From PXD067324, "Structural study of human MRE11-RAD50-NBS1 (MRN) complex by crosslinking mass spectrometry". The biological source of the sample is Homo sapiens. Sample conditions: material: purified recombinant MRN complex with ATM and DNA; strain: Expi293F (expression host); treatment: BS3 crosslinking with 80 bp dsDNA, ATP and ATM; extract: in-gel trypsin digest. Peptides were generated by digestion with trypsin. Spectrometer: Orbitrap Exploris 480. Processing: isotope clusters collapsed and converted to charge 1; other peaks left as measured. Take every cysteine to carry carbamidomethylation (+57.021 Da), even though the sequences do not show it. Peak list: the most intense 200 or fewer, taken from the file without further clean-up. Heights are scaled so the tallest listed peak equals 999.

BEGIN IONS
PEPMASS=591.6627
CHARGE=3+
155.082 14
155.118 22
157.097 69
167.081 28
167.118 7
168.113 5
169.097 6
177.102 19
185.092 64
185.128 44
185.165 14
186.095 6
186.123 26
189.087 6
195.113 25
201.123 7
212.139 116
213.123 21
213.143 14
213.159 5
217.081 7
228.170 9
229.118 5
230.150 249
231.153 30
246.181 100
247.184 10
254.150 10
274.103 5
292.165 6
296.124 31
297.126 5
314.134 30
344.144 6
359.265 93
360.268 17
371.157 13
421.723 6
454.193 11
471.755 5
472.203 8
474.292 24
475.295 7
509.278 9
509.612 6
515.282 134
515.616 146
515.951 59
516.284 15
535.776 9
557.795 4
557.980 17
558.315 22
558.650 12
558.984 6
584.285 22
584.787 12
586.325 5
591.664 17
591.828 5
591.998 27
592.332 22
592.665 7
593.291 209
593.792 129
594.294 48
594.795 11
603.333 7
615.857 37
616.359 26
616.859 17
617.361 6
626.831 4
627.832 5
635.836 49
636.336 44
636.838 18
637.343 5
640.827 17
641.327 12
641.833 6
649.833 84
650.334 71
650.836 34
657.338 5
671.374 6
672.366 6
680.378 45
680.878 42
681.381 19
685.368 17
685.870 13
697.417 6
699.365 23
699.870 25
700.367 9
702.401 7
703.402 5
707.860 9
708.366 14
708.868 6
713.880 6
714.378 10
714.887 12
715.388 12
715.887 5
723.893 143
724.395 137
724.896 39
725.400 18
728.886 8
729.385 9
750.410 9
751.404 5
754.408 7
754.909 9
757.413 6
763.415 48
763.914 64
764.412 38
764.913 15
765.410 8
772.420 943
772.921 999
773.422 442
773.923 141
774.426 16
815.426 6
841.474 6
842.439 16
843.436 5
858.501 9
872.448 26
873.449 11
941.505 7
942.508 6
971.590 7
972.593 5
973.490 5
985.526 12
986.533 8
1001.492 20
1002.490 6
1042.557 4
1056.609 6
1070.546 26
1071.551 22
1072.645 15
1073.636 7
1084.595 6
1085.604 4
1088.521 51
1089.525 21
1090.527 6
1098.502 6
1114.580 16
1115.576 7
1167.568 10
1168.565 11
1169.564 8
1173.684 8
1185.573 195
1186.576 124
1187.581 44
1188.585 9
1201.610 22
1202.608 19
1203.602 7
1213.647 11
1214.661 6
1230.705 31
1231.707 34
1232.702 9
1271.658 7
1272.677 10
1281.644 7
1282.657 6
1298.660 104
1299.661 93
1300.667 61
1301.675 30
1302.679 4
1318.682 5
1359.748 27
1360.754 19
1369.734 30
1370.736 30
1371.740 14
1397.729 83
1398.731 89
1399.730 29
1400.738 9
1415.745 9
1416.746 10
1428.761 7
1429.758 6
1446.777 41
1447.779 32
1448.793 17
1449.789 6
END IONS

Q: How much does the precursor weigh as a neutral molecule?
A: Computed: 1771.966 Da. Method: (m/z − 1.00728) × 3.

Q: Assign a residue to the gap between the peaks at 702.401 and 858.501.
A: The gap amounts to 156.100; the matching residue is arginine (R) at residue mass 156.101.

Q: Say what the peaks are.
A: 246.181 (y2) | 359.265 (y3) | 474.292 (y4) | 603.333 (y5) | 702.401 (y6) | 858.501 (y7) | 971.590 (y8) | 1072.645 (y9) | 1173.684 (y10) | 1230.705 (y11) | 615.857 (y11++) | 1359.748 (y12) | 680.378 (y12++) | 1446.777 (y13) | 723.893 (y13++) | 772.420 (y14++) | 515.282 (y14+++) | 557.980 (y15+++) | 230.150 (b2) | 707.860 (b13++) | 228.170 (y2-H2O) | 841.474 (y7-NH3) | 671.374 (y12-H2O++) | 1428.761 (y13-H2O) | 714.887 (y13-H2O++) | 763.415 (y14-H2O++) | 763.914 (y14-NH3++) | 212.139 (b2-H2O) | 213.123 (b2-NH3) | 591.664 (parent+++) | 157.097 (internal PS-CO) | 167.081 (internal PS-H2O) | 185.092 (internal PS) | 185.165 (internal LV-CO) | 189.087 (internal SE-CO) | 201.123 (internal VE-CO) | 213.159 (internal LV) | 217.081 (internal SE) | 229.118 (internal VE) | 274.103 (internal SEG) | 296.124 (internal PSE-H2O) | 314.134 (internal PSE) | 344.144 (internal VED) | 371.157 (internal PSEG) | 472.203 (internal PSEGT) | 186.095 (internal PS iso1) | 213.143 (b2-H2O iso1) | 231.153 (b2 iso1) | 247.184 (y2 iso1) | 297.126 (internal PSE-H2O iso1) | 360.268 (y3 iso1) | 475.295 (y4 iso1) | 515.616 (y14+++ iso1) | 515.951 (y14+++ iso2) | 516.284 (y14+++ iso3) | 558.315 (y15+++ iso1) | 558.650 (y15+++ iso2) | 558.984 (y15+++ iso3) | 591.998 (parent+++ iso1) | 592.332 (parent+++ iso2) | 592.665 (parent+++ iso3) | 616.359 (y11++ iso1) | 616.859 (y11++ iso2) | 617.361 (y11++ iso3) | 680.878 (y12++ iso1) | 681.381 (y12++ iso2) | 703.402 (y6 iso1) | 708.366 (b13++ iso1) | 708.868 (b13++ iso2) | 715.388 (y13-H2O++ iso1) | 715.887 (y13-H2O++ iso2) | 724.395 (y13++ iso1) | 724.896 (y13++ iso2) | 725.400 (y13++ iso3) | 764.412 (y14-NH3++ iso1) | 764.913 (y14-NH3++ iso2) | 765.410 (y14-NH3++ iso3) | 772.921 (y14++ iso1) | 773.422 (y14++ iso2) | 773.923 (y14++ iso3) | 972.593 (y8 iso1) | 1231.707 (y11 iso1) | 1232.702 (y11 iso2) | 1360.754 (y12 iso1) | 1429.758 (y13-H2O iso1) | 1447.779 (y13 iso1) | 1448.793 (y13 iso2) | 1449.789 (y13 iso3)

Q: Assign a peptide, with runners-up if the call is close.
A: TKPSEGTTLRVEDLVK, probability 99%